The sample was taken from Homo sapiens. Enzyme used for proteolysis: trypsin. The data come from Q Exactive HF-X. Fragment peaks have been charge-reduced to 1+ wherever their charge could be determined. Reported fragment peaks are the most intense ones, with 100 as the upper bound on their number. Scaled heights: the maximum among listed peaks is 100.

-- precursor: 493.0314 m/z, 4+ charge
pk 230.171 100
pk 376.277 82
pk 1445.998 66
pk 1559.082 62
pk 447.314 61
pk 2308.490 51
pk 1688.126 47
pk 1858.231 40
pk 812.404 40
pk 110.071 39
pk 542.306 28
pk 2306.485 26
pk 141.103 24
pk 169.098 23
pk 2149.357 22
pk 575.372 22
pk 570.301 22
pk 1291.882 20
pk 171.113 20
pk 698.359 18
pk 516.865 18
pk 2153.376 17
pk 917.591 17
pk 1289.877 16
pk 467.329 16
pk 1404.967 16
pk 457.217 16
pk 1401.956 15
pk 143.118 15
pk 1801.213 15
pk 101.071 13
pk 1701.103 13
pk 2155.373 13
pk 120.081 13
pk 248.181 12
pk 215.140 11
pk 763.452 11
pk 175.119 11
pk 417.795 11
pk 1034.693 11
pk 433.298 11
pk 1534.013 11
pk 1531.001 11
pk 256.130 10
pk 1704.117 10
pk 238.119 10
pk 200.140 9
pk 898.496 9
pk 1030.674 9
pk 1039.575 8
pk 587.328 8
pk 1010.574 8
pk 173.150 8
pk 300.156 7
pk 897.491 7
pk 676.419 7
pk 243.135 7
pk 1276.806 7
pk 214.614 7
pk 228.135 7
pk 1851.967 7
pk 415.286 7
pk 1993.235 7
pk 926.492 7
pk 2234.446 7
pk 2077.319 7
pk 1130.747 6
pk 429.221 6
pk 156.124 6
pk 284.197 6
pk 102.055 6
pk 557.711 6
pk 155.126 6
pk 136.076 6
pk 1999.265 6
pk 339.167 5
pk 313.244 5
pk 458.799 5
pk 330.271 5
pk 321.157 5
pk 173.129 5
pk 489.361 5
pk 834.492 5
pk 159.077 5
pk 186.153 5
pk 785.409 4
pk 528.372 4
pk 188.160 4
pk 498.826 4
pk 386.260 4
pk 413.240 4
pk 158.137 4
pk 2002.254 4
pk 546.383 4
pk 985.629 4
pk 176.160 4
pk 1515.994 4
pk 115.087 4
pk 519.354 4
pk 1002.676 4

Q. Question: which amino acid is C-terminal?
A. K, lysine.

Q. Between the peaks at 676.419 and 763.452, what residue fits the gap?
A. The distance between the peaks is 87.033, which fits the residue mass of serine (S), 87.032.

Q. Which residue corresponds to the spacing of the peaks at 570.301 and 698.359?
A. Gap: 128.058 | Match: glutamine (Q) | Residue mass: 128.059

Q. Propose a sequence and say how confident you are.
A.
1. DGRGALQNIIPASTGAAK[TMT6plex], probability 0.99

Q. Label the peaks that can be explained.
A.
m/z 101.071: imm. Q
m/z 230.171: intact tag
m/z 376.277: y1
m/z 429.221: a5
m/z 447.314: y2
m/z 457.217: b5
m/z 542.306: a6
m/z 570.301: b6
m/z 575.372: y4
m/z 676.419: y5
m/z 698.359: b7
m/z 763.452: y6
m/z 812.404: b8
m/z 834.492: y7

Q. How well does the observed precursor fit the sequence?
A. The error is +0.5 ppm, given a calculated m/z of 493.0312.

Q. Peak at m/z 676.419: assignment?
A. The peak at m/z 676.419 belongs to y5, i.e. the last 5 residues (TGAAK), charge 1+.

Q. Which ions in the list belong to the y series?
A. y1, y2, y4, y5, y6 and y7.

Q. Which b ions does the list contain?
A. b5, b6, b7 and b8.